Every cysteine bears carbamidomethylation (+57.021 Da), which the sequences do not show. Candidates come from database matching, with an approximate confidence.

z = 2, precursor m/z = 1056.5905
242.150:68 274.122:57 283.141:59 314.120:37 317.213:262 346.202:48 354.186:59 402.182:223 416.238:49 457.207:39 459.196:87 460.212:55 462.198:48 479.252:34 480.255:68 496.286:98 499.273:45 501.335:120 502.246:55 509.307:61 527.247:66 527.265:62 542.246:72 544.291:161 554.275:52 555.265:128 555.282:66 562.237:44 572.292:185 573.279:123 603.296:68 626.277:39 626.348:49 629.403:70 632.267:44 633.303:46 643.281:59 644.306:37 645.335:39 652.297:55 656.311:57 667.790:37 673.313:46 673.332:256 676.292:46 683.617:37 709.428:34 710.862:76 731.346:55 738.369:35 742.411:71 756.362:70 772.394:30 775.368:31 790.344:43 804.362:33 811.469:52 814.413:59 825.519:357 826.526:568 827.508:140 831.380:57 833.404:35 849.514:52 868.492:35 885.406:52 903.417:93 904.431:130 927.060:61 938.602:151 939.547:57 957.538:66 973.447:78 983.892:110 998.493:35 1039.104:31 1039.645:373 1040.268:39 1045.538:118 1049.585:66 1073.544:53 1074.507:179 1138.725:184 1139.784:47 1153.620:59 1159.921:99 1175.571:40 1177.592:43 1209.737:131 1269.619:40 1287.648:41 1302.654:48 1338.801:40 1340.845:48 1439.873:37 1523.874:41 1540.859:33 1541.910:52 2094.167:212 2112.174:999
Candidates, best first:
1) AQMAGITTEAVTLPVQIAGLK [99%]
Chemical formula: C93H162N24O29S | Calculated mass: 2111.1660 Da | Explained intensity: 51% | Bond coverage: 13 of 20 | Organism: Caulobacter vibrioides | Residues the ladder does not order: A1-A4, P14-V15, I17-A18, G19-K21
Explained peaks: p 2112.174, y10 1039.645, y8 825.519, y3 317.213, b7 673.332, b4 402.182, b6 572.292, y11 1138.725, a6 544.291, y9 938.602, y16^2 827.508, y12 1209.737, b6-NH3 555.265, y5 501.335, a11 1045.538, b9 903.417, b5 459.196, y6 629.403, b8-H2O 756.362, internal AGI 242.150, internal PVQIA 509.307, b7-NH3 656.311, b11 1073.544, b6-H2O 554.275, b9-H2O 885.406, b13 1287.648, y15-NH3 1523.874, y13 1338.801, a7 645.335, b3-NH3 314.120, y14 1439.873

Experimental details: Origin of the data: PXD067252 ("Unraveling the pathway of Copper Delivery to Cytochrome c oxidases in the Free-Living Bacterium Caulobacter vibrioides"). The sample was obtained from Caulobacter vibrioides NA1000. Recorded for this sample: strain: NA1000; material: whole cells. Proteolysis was carried out with trypsin. The mass spectrometer was timsTOF Pro.